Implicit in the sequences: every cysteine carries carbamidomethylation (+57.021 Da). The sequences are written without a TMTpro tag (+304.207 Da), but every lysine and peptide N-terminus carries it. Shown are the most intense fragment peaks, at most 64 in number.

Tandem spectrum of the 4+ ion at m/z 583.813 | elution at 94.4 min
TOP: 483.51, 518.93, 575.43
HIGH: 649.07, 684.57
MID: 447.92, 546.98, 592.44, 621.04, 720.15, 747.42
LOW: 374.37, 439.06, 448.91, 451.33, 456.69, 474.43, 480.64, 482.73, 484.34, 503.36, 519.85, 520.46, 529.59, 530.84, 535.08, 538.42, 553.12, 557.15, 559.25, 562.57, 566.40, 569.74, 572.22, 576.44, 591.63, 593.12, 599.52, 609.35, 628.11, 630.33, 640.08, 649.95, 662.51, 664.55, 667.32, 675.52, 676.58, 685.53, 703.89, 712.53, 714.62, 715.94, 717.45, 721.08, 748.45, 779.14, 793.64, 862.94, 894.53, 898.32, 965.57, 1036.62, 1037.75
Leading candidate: ELEAFAAFGSD[-18.0106]LDAASK
Posterior probability: 0.50
Close rivals: ELEAFAAFGSDLD[-18.0106]AASK (prob. 0.25); ELEAFAAFGS[-18.0106]DLDAASK (prob. 0.05)
Ions assigned (best match):
mz,ion
451.33,y1
538.42,y2
609.35,y3
503.36,y7++
546.98,y8++
575.43,y9++
649.07,y10++
684.57,y11++
720.15,y12++
793.64,y13++
747.42,b4
894.53,b5
447.92,b5++
483.51,b6++
1036.62,b7
518.93,b7++
621.04,b9++
592.44,b8++ or y3-NH3
748.45,b4 isotope
1037.75,b7 isotope

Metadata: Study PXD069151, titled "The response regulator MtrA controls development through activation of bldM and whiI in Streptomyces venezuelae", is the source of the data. The sample under study is from Streptomyces venezuelae. Recorded for this sample: strain: NRRL B-65442; material: mycelium from agar colonies; time: 5 days; mixed channels: wild type and mtrA deletion, each on MYM agar and R2YE agar; genome: NZ_CP018074.1. The protein sample was treated with trypsin for digestion. Spectra were acquired by CID fragmentation; the instrument was Orbitrap Eclipse. Fragment masses are of low resolution, good to about 0.5 m/z.